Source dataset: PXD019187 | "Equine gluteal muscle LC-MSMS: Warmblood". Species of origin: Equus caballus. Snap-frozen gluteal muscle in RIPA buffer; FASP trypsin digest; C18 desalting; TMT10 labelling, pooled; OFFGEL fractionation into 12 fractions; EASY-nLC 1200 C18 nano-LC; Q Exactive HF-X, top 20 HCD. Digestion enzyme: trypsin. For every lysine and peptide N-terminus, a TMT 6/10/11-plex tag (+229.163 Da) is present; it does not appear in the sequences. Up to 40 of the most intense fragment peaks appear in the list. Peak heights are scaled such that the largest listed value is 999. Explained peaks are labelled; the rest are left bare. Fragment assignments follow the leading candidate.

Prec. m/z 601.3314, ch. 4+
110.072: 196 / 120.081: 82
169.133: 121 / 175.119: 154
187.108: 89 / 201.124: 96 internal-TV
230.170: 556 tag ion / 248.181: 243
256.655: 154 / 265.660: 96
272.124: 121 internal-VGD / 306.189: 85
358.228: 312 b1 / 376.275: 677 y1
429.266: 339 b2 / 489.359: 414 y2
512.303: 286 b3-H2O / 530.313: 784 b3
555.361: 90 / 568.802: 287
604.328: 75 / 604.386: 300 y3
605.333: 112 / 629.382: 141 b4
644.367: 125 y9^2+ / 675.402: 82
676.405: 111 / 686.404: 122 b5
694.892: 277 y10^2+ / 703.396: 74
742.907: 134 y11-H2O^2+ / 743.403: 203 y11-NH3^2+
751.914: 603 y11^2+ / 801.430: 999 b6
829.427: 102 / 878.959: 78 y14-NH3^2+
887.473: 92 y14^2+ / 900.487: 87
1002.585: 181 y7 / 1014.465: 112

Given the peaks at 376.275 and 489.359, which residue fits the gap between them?
The match is leucine or isoleucine (L/I): gap 113.084, residue mass 113.084.

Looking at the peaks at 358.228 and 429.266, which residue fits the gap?
Taking the difference yields 71.038, in agreement with alanine (A), residue mass 71.037.

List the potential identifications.
QATVGDVNTERPGMLDLK - confident, 99%

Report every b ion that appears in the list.
b1, b2, b3, b4, b5 and b6.